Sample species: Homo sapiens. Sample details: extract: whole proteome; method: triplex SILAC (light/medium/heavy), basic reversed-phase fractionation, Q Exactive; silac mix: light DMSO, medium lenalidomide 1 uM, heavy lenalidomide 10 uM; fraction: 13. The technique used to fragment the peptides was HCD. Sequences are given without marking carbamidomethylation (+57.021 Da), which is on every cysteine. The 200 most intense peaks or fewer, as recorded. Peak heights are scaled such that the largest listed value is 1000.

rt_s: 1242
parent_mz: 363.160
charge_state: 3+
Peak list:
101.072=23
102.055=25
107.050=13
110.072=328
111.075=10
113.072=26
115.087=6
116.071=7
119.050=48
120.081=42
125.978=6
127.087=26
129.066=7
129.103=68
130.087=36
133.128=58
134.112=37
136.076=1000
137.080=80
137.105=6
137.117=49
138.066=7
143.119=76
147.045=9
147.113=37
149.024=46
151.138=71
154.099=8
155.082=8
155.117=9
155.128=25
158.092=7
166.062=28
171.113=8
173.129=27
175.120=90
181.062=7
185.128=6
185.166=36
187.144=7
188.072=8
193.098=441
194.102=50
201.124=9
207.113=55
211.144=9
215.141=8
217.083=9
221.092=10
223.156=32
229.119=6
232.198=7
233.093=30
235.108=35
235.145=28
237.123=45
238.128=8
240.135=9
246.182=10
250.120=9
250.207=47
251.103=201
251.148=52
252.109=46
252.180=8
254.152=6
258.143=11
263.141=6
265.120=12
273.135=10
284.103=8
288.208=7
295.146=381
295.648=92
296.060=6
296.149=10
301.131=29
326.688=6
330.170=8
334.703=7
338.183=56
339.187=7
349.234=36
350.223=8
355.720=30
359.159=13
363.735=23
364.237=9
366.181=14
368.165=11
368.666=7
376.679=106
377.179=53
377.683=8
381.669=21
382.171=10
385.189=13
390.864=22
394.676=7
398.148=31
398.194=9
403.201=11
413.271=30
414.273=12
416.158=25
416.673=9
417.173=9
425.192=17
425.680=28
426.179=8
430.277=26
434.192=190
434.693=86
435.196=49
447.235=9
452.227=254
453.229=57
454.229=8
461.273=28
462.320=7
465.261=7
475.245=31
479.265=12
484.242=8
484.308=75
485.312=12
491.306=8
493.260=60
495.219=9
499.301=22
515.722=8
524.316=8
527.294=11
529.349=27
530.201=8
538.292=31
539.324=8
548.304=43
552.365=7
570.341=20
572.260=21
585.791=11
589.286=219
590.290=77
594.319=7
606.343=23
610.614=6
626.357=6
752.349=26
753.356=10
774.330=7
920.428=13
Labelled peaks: y1 +R at 175.120, y2 +Y at 338.183, y3 +N at 452.227, y4 +H at 589.286, y4^2 at 295.146, y5 +Y at 752.349, y5^2 at 376.679, y6^2 +D at 434.192, y7^2 +Y at 515.722, b2 +GY at 221.092, y1-NH3 at 158.092, y4-NH3 at 572.260, y5-NH3^2 at 368.165, y6-NH3^2 at 425.680, a2 at 193.098, internal HN at 252.109, internal YH-CO at 273.135, internal YH at 301.131, internal DYH at 416.158, internal DYHN at 530.201, imm H at 110.072, imm Y at 136.076, imm H M+1 at 111.075, imm Y M+1 at 137.080, a2 M+1 at 194.102, y4^2 M+1 at 295.648, y4^2 M+2 at 296.149, y2 M+1 at 339.187, y5-NH3^2 M+1 at 368.666, y5^2 M+1 at 377.179, y5^2 M+2 at 377.683, y6-NH3^2 M+1 at 426.179, y6^2 M+1 at 434.693, y6^2 M+2 at 435.196, y3 M+1 at 453.229, y3 M+2 at 454.229, y4 M+1 at 590.290, y5 M+1 at 753.356
Possible identities:
#1 GYDYHNYR, confident, 99%
Mods: none | Formula: C49H62N14O15 | Theoretical neutral mass: 1086.4519 Da | From protein: Heterogeneous nuclear ribonucleoprotein Q (SYNCRIP, O60506) | Position in protein: 471-478 | Residues whose order the peaks leave open: none